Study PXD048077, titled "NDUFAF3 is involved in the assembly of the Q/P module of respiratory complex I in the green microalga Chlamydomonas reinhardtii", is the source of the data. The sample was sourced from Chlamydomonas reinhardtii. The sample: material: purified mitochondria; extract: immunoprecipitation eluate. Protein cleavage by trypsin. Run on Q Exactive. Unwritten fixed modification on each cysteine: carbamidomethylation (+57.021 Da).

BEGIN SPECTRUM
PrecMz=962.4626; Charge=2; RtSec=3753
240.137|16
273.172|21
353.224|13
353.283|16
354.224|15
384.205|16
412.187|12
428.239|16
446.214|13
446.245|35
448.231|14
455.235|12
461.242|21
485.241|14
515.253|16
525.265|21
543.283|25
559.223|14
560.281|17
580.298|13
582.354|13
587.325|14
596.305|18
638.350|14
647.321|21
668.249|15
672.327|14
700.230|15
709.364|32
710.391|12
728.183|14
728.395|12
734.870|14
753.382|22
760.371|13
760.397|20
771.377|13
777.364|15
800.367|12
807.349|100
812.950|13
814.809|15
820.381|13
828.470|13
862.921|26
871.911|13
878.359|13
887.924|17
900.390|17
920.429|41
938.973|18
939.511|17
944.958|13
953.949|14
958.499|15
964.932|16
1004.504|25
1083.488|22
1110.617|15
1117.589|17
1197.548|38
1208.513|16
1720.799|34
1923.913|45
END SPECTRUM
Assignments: 446.245 y4; 560.281 y5 +N; 647.321 y6 +S; 807.349 y7 +C; 920.429 y8 +I; 1083.488 y9 +Y; 1197.548 y10 +N; 777.364 y14(2+); 543.283 b6; 1004.504 b10; 1117.589 b11 +I; 353.224 b4-18; 525.265 b6-18; 596.305 b7-18; 953.949 p-17(2+)
Best match: IASVGDAINYICSNPMAK [highly likely]
PTMs: only the fixed ones | Molecular formula: C82H134N22O27S2 | Theoretical neutral mass: 1922.9230 Da | Mass error: -6.4 ppm | Explained intensity: 34% | Bonds covered: 9 of 17 | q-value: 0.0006 | Protein match: Acyl carrier protein (CHLRE_16g673109v5, Q6UKY4) | Residues: 111-128 | Species: Chlamydomonas reinhardtii | Observed mass: 1922.911 Da | Residues the ladder does not order: I1-V4, G5-D6, A7-I8, P15-K18